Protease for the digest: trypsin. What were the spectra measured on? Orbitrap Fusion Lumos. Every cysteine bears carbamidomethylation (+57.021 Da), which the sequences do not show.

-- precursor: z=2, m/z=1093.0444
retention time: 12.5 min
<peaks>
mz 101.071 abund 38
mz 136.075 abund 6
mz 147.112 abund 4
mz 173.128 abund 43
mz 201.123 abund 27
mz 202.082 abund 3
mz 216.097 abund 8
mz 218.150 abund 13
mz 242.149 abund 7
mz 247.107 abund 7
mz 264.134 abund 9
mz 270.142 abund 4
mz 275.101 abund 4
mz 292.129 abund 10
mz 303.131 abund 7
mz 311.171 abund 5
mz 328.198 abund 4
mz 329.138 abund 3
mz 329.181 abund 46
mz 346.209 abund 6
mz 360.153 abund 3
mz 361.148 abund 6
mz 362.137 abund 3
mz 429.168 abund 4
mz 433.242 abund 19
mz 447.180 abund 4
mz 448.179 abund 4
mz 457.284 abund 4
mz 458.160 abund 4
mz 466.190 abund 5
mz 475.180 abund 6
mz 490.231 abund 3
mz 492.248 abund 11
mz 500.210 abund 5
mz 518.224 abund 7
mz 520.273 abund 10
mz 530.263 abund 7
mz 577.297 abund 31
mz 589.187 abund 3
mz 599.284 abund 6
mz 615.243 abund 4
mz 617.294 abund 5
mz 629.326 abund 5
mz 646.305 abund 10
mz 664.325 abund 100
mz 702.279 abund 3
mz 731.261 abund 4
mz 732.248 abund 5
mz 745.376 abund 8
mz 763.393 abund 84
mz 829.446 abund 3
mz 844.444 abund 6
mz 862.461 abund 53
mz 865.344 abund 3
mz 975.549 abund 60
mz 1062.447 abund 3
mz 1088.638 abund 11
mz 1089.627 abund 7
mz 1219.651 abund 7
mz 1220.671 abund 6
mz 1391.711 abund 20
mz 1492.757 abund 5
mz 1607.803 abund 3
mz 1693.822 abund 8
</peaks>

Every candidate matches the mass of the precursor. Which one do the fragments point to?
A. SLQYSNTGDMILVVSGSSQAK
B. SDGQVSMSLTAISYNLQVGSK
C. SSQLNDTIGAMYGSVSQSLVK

Option: A; peptide: SLQYSNTGDMILVVSGSSQAK.

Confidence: very high, 99%
Ions assigned: 101.071 immonium Q, 136.075 immonium Y, 147.112 y1+, 173.128 a2+, 201.123 b2+, 202.082 int SN, 216.097 int NT, 218.150 y2+, 242.149 int LQ, 264.134 int QY-CO, 292.129 int QY, 303.131 int SNT, 311.171 b3-H2O+, 328.198 y3-H2O+, 329.181 b3+, 346.209 y3+, 360.153 int SNTG, 433.242 y4+, 457.284 int MILV, 466.190 int YSNT, 492.248 b4+, 520.273 y5+, 577.297 y6+, 646.305 y7-H2O+, 664.325 y7+, 745.376 y8-H2O+, 763.393 y8+, 844.444 y9-H2O+, 862.461 y9+, 975.549 y10+, 1088.638 y11+, 1219.651 y12+, 1391.711 y14+, 1492.757 y15+, 1693.822 y17+